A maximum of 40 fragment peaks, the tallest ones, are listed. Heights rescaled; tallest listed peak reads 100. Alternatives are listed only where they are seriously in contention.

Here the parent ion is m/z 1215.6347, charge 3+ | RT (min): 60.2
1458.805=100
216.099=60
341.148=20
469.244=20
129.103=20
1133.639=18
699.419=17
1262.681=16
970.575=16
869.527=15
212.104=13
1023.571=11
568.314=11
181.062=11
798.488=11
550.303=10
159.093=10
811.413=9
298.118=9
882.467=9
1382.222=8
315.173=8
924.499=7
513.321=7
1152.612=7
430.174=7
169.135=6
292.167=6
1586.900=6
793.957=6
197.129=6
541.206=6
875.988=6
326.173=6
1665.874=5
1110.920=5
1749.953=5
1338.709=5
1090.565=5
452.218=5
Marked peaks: 513.32 -> y5, 699.42 -> y7, 798.49 -> y8, 869.53 -> y9, 970.58 -> y10, 1133.64 -> y11, 1262.68 -> y12, 1458.81 -> y14, 1586.90 -> y15, 793.96 -> y15++, 1749.95 -> y16, 1382.22 -> y24++, 1665.87 -> y29++, 1110.92 -> y29+++, 216.10 -> b2, 882.47 -> b8, 169.14 -> internal-VP-CO, 197.13 -> internal-VP, 212.10 -> internal-PN, 292.17 -> internal-YK, 326.17 -> internal-PVE, 341.15 -> internal-PNE, 430.17 -> internal-WQD, 469.24 -> internal-PNEK, 568.31 -> internal-PNEKV, 159.09 -> imm(W)
Proposed peptides: {"SQVPNEKVGWLVEWQDYKPVEYTAVSVLAGPR": 0.90}
Modifications: none
Molecular formula: C168H254N42O49
Monoisotopic mass: 3643.8675 Da
Error: +4.1 ppm
Matched intensity: 77%
Source protein: ADP-ribose pyrophosphatase, mitochondrial (NUDT9, Q9BW91)
Residues: 78-109
Organism: Homo sapiens
Neutral mass: 3643.882 Da
Order taken from the database: S1-Q2, P4-V8, G9-D16, P19-V20, S26-V27, L28-R32

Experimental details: The sample was prepared from Homo sapiens. Enzyme used for proteolysis: trypsin. Peptide fragmentation: HCD.